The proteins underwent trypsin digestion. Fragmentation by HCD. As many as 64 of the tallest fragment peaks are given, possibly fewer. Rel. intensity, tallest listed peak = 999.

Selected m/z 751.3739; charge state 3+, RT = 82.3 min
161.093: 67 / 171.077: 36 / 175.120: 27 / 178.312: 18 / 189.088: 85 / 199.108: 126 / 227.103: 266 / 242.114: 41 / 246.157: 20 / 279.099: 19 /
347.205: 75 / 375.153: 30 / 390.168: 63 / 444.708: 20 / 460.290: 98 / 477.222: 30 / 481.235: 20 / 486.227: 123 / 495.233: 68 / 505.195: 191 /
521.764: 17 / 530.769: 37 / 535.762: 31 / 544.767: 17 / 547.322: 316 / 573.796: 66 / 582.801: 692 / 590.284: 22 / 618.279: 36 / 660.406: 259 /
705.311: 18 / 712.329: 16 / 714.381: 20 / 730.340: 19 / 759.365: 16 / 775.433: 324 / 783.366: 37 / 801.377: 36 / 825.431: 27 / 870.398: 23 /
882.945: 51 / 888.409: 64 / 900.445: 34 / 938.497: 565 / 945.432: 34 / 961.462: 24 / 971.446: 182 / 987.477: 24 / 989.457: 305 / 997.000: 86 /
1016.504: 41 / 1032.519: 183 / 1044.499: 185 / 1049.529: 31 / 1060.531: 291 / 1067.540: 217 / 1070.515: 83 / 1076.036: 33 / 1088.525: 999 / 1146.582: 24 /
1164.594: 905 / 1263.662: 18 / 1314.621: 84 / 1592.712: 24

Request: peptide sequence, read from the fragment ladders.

The 3+ precursor ion, m/z 751.3739, has neutral mass 2251.100 Da.

y ions read from the C-terminal end; the starting point is water plus a proton (19.018):
y1 175.120: +156.102 = R
y2 246.157: +71.037 = A
y3 347.205: +101.048 = T
y4 460.290: +113.085 = L/I
y5 547.322: +87.032 = S
y6 660.406: +113.084 = L/I
y7 775.433: +115.027 = a gap consistent with D
y8 938.497: +163.064 = Y
y9 1067.540: +129.043 = E
y10 1164.594: +97.054 = P
y11 1263.662: +99.068 = V
Delta mass, final y ion to intact peptide (MH+): 988.45 = a gap (residues unknown)

Stepping through the b ions from the N-terminus, beginning from a proton (1.007):
b2 189.088: +188.081 = a gap that may be G + M, or S + T (this step gives no order)
b(n) 375.153: +186.065 = a gap that may be W, or A + D, or E + G (this step gives no order)
b(n) 759.365: +384.212 = a gap (residues unknown)
b(n) 888.409: +129.044 = E
b(n) 989.457: +101.048 = T
b(n) 1088.525: +99.068 = V
b(n) 1314.621: +226.096 = a gap that may be E + P (this step gives no order)
b(n) 1592.712: +278.091 = a gap that may be D + Y, or F + M, or M + M(+15.99) (this step gives no order)

Partial sequence: [188.081 Da][186.065 Da][384.212 Da]ETVPEY[115.027 Da]LSLTAR. Any L could be I.

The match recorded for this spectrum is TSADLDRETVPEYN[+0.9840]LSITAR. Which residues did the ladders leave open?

188.081 = TS (calculated 188.080)
186.065 = AD (calculated 186.064)
384.212 = LDR (calculated 384.212)
115.027 = N[+0.9840] (calculated 115.027)
Peptide mass: 2251.097 Da (calculated).

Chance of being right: 99%
Assigned peaks:
161.093,a2
171.077,b2-H2O
175.120,y1
189.088,b2
199.108,int PE-CO
227.103,int PE
242.114,b3-H2O
246.157,y2
279.099,int YN[+0.9840]
347.205,y3
375.153,b4
390.168,int PEY
444.708,b8^2
460.290,y4
486.227,b9-H2O^2
495.233,b9^2
505.195,int PEYN[+0.9840]
535.762,b10-H2O^2
544.767,b10^2
547.322,y5
573.796,y10-H2O^2
582.801,y10^2
618.279,int PEYN[+0.9840]L
660.406,y6
705.311,int PEYN[+0.9840]LS
730.340,b13-H2O^2
759.365,b7
775.433,y7
825.431,y14^2
870.398,b8-H2O
882.945,y15^2
888.409,b8
938.497,y8
961.462,a9
971.446,b9-H2O
989.457,b9
997.000,y17^2
1032.519,y18^2
1049.529,y9-H2O
1060.531,a10
1067.540,y9
1070.515,b10-H2O
1076.036,y19^2
1088.525,b10
1146.582,y10-H2O
1164.594,y10
1263.662,y11
1314.621,b12
1592.712,b14